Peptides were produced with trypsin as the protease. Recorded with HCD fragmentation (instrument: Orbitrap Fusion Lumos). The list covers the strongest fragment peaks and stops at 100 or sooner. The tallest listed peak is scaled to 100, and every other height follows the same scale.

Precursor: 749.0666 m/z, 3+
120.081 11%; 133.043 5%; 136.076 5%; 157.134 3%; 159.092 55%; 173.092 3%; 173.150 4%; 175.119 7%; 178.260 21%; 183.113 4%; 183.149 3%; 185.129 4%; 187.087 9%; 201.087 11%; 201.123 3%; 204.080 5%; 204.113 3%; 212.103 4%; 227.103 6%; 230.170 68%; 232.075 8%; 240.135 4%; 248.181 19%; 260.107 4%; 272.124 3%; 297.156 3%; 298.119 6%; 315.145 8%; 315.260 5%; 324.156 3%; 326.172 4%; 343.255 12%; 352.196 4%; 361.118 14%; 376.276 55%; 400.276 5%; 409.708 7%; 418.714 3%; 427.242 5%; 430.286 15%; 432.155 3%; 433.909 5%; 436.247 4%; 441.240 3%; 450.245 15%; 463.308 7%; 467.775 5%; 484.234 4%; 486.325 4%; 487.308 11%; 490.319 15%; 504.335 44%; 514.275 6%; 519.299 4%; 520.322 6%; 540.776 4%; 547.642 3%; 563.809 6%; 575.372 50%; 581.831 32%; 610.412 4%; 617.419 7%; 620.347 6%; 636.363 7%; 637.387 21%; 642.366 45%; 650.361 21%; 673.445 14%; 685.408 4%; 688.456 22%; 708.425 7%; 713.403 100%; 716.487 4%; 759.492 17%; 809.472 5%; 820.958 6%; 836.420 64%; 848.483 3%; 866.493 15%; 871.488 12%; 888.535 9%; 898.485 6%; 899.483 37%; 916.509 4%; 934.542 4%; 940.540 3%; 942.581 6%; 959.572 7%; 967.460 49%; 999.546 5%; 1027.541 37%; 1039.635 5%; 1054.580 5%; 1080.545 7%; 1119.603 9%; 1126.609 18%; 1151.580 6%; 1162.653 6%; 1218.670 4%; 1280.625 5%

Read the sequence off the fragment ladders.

The precursor ion at m/z 749.0666 carries charge 3+, so its neutral mass is 2244.178 Da.

Reading from the C-terminal end, the y series starts at water plus a proton (19.018):
y1 376.276: +357.258 = K(+229.16)
y2 490.319: +114.043 = N
y3 637.387: +147.068 = F
y4 708.425: +71.038 = A
y5 809.472: +101.047 = T
y6 866.493: +57.021 = G
Taking the last y ion from MH+ leaves 1378.69 = residues left unassigned

Stepping through the b ions from the N-terminus, beginning from a proton (1.007):
b? 519.299: +518.292 = residues left unassigned
b? 620.347: +101.048 = T
b? 836.420: +216.073 = maybe D + T, or E + S; order not shown
b? 967.460: +131.040 = M
b? 1080.545: +113.085 = L/I
b? 1151.580: +71.035 = A
b? 1280.625: +129.045 = E

Across the two ladders, b 1280.625 to the complement of y 866.493: 99.07 = V

The steps fix (518.292 Da)T(216.073 Da)MLAEVGTAFNK[+229.1629], where a mass stands for residues that they leave open. L stands for leucine or isoleucine, which have the same mass.

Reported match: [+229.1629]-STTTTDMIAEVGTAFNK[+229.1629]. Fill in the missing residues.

518.292: [+229.1629]-STT, 518.290 by calculation
216.073: TD, 216.075 by calculation
Its calculated mass is 2244.171 Da, and the precursor gives 2244.178.

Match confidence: 99%
Peak identities: 120.081 imm. F, 230.170 whole tag, 376.276 y1, 490.319 y2, 519.299 b3, 620.347 b4, 637.387 y3, 708.425 y4, 809.472 y5, 836.420 b6, 848.483 y6-H2O, 866.493 y6, 967.460 b7, 1080.545 b8, 1151.580 b9, 1280.625 b10
Probable second peptide in the scan: [+229.1629]-ISPDAWQVC[+57.0215]AEALAQK[+229.1629]/3 at m/z 749.07, with 430.286 b2, 504.335 y2, 575.372 y3, 642.366 b4, 688.456 y4, 713.403 b5, 759.492 y5, 888.535 y6, 899.483 b6, 959.572 y7, 1027.541 b7, 1119.603 y8, 1126.609 b8, 1218.670 y9